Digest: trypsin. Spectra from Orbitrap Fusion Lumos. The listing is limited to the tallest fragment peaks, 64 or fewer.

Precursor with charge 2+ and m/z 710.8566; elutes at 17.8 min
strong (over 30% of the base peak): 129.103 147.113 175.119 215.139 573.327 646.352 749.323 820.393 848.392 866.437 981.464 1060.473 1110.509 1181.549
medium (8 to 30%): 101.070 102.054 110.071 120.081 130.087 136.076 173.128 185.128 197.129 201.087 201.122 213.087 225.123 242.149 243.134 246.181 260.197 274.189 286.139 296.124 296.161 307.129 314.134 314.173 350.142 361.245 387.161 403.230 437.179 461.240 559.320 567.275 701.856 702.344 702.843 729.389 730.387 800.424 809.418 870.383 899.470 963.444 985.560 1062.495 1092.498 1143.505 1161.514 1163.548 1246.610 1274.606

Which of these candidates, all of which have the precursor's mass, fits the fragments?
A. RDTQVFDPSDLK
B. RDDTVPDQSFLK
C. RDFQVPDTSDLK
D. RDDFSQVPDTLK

The answer is D. A count of matched b and y ions gives 4 for A, 5 for B, 4 for C and 10 for D.

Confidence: 99%
Ion assignments:
mz,ion
101.070,Imm-Q
120.081,Imm-F
129.103,y1-H2O
130.087,y1-NH3
147.113,y1
260.197,y2
296.124,int(PDT-H2O)
314.134,int(PDT)
361.245,y3
387.161,b3
573.327,y5
701.856,precursor-H2O 2+
702.344,precursor-NH3 2+
702.843,precursor-NH3 2+ 13C
749.323,b6
820.393,a7
848.392,b7
1060.473,b9
1143.505,b10-H2O
1161.514,b10
1246.610,y11-H2O
1274.606,b11